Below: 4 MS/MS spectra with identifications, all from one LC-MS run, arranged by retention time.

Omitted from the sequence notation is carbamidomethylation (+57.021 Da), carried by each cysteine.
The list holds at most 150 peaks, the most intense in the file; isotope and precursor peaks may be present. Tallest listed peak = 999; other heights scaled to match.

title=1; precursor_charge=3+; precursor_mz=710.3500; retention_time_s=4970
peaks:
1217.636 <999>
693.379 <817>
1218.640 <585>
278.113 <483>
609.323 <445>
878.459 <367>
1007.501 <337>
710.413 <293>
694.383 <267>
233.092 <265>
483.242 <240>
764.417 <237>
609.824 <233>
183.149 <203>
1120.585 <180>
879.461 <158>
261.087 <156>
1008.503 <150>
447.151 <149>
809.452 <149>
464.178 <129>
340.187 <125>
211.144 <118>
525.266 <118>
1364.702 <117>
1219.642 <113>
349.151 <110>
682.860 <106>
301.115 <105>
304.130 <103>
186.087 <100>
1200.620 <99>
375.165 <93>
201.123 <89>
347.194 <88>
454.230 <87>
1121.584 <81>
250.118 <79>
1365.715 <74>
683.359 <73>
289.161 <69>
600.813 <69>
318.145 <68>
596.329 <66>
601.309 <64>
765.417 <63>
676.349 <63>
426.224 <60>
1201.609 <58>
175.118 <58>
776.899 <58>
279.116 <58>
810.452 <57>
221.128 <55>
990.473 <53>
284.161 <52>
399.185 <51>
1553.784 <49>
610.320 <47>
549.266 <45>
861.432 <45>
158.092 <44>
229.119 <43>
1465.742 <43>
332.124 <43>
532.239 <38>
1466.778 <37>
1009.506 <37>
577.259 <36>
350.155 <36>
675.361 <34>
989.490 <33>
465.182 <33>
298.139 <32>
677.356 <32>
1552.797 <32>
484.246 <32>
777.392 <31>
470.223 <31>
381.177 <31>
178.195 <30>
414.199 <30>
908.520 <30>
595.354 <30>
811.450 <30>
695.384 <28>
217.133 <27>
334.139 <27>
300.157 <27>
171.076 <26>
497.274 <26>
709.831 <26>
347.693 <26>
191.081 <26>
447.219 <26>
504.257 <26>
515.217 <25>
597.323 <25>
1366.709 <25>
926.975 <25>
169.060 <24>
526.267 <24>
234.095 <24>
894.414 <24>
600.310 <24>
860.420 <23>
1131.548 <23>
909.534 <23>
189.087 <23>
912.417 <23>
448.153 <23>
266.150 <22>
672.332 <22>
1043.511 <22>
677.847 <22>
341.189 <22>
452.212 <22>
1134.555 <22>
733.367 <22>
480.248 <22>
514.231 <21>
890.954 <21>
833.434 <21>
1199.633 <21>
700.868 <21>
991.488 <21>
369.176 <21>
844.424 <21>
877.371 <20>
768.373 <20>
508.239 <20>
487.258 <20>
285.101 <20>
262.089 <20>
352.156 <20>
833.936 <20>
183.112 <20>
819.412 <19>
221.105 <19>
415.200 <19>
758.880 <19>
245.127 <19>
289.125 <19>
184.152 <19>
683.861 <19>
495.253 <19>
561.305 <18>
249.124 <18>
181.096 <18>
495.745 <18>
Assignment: YNADISTFPLENAPIGHNR
Confidence: almost certain, 99%
Peak assignments:
mz,ion
158.092,y1-NH3
171.076,internal-ST-H2O
175.118,y1
183.112,internal-IS-H2O
183.149,internal-PL-CO
184.152,internal-PL-CO M+1
186.087,internal-NA
189.087,internal-ST
201.123,internal-IS
211.144,internal-PL
217.133,internal-FP-CO
221.128,internal-TF-CO
229.119,internal-DI
245.127,internal-FP
249.124,internal-TF
250.118,a2
261.087,b2-NH3
262.089,b2-NH3 M+1
278.113,b2
279.116,b2 M+1
289.161,y2
300.157,internal-ADI
301.115,internal-NAD
332.124,b3-NH3
340.187,internal-PLE
341.189,internal-PLE M+1
347.194,y6++
347.693,y6++ M+1
349.151,b3
350.155,b3 M+1
414.199,internal-NADI
426.224,y3
447.151,b4-NH3
448.153,b4-NH3 M+1
454.230,internal-PLEN
464.178,b4
465.182,b4 M+1
483.242,y4
484.246,y4 M+1
487.258,internal-FPLE
495.253,y9-H2O++
495.745,y9-NH3++
504.257,y9++
525.266,internal-PLENA
526.267,internal-PLENA M+1
549.266,a5
577.259,b5
596.329,y5
600.310,y11-H2O++
600.813,y11-NH3++
609.323,y11++
609.824,y11++ M+1
610.320,y11++ M+2
676.349,y6-NH3
677.356,y6-NH3 M+1
682.860,y12++
683.359,y12++ M+1
683.861,y12++ M+2
693.379,y6
694.383,y6 M+1
695.384,y6 M+2
764.417,y7
765.417,y7 M+1
768.373,y14-NH3++
776.899,y14++
833.434,y15++
833.936,y15++ M+1
861.432,y8-NH3
878.459,y8
879.461,y8 M+1
890.954,y16++
912.417,b8
989.490,y9-H2O
990.473,y9-NH3
1007.501,y9
1008.503,y9 M+1
1009.506,y9 M+2
1120.585,y10
1121.584,y10 M+1
1199.633,y11-H2O
1200.620,y11-NH3
1217.636,y11
1218.640,y11 M+1
1219.642,y11 M+2
1364.702,y12
1365.715,y12 M+1
1366.709,y12 M+2
1465.742,y13
1552.797,y14

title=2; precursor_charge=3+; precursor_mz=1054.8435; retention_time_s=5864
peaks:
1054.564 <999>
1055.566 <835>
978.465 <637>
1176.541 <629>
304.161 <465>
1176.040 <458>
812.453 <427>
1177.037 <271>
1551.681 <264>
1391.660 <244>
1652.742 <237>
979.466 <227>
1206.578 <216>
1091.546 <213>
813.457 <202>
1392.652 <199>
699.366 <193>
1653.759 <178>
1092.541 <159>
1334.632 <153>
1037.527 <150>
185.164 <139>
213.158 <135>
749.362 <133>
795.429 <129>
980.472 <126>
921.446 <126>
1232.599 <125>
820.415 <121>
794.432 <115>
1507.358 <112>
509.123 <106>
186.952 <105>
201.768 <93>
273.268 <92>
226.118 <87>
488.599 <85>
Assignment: VLEDNKLPGAICSLTCGGADIGTAMAKDER
Confidence: highly likely, 90%
Peak assignments:
mz,ion
185.164,a2
213.158,b2
226.118,internal-PGA
304.161,y2
699.366,b6
749.362,y6
794.432,b7-H2O
795.429,b7-NH3
812.453,b7
813.457,b7 M+1
921.446,y8
978.465,y9
979.466,y9 M+1
980.472,y9 M+2
1091.546,y10
1092.541,y10 M+1
1176.040,y23++
1176.541,y23++ M+1
1177.037,y23++ M+2
1206.578,y11
1232.599,y24++
1334.632,y13
1391.660,y14
1392.652,y14 M+1
1551.681,y15
1652.742,y16
1653.759,y16 M+1

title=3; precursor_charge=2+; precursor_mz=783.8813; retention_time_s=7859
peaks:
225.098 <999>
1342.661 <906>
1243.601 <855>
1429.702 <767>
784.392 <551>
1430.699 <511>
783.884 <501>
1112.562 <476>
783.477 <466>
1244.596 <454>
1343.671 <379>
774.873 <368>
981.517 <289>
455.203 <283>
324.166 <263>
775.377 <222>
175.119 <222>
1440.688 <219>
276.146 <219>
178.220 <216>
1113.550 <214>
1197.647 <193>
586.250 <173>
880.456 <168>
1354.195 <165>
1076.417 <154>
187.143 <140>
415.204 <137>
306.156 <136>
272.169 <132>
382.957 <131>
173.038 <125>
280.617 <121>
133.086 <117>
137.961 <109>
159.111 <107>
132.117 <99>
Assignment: HSVMMTFLSNMLR
Confidence: almost certain, 99%
Peak assignments:
mz,ion
175.119,y1
225.098,b2
306.156,b3-H2O
324.166,b3
455.203,b4
586.250,b5
774.873,precursor-H2O++
775.377,precursor-H2O++ M+1
783.884,precursor++
784.392,precursor++ M+1
880.456,y7
981.517,y8
1112.562,y9
1243.601,y10
1244.596,y10 M+1
1342.661,y11
1343.671,y11 M+1
1429.702,y12
1430.699,y12 M+1

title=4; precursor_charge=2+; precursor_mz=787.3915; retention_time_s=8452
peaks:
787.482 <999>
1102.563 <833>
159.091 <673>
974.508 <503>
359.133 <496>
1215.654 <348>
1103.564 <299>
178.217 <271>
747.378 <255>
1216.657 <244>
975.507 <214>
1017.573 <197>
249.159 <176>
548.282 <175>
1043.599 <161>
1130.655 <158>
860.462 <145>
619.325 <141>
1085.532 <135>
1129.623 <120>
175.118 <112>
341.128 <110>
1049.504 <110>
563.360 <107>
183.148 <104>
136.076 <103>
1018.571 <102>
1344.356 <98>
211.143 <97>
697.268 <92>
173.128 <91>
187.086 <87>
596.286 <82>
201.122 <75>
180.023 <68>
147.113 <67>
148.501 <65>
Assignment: DGWIQNLQALMER
Confidence: almost certain, 99%
Peak assignments:
mz,ion
159.091,imm(W)
175.118,y1
359.133,b3
548.282,y4
619.325,y5
747.378,y6
860.462,y7
974.508,y8
975.507,y8 M+1
1085.532,y9-NH3
1102.563,y9
1103.564,y9 M+1
1215.654,y10
1216.657,y10 M+1

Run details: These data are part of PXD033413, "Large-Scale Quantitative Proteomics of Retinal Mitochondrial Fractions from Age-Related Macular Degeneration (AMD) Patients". Sample organism: Homo sapiens. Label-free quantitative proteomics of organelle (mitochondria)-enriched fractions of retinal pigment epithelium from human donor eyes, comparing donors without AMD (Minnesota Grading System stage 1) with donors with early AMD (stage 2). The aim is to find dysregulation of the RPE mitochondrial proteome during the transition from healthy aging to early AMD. Conditions of this sample: material: retinal pigment epithelium, organelle-enriched fraction; clinical group: early AMD (Minnesota Grading System stage 2). Digestion: trypsin. Run on Orbitrap Fusion Lumos.